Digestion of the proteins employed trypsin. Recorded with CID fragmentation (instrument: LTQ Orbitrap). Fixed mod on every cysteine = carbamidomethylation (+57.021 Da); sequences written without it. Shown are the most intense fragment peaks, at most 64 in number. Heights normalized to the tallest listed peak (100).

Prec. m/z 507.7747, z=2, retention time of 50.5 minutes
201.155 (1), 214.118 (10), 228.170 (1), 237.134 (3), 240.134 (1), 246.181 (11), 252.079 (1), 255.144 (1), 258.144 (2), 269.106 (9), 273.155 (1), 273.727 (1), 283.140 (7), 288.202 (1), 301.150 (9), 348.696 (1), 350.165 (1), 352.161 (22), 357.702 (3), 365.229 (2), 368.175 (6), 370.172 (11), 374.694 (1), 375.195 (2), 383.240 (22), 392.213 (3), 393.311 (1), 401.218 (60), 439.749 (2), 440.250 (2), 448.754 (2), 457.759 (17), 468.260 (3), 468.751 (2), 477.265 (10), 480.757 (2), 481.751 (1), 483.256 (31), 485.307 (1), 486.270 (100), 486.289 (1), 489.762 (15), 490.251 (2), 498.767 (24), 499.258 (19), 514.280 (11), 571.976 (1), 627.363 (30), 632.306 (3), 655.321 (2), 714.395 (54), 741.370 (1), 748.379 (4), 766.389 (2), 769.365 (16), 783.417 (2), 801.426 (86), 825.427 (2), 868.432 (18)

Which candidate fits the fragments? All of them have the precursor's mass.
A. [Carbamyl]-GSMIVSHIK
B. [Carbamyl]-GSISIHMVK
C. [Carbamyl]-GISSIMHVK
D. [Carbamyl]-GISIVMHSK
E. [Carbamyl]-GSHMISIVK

Candidate C.

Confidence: 0.90
Peak identities:
b2 214.118
y2-18 228.170
int. HV 237.134
y2 246.181
int. MH 269.106
a3 273.155
b3-18 283.140
b3 301.150
y6-18(2+) 348.696
y6(2+) 357.702
y3-18 365.229
int. MHV 368.175
b4-18 370.172
y3 383.240
y7-18(2+) 392.213
y7(2+) 401.218
y8-18(2+) 448.754
y8(2+) 457.759
b5-18 483.256
p-18(2+) 498.767
p-17(2+) 499.258
y4 514.280
y5 627.363
b6 632.306
y6 714.395
a7 741.370
b7 769.365
y7-18 783.417
y7 801.426
b8 868.432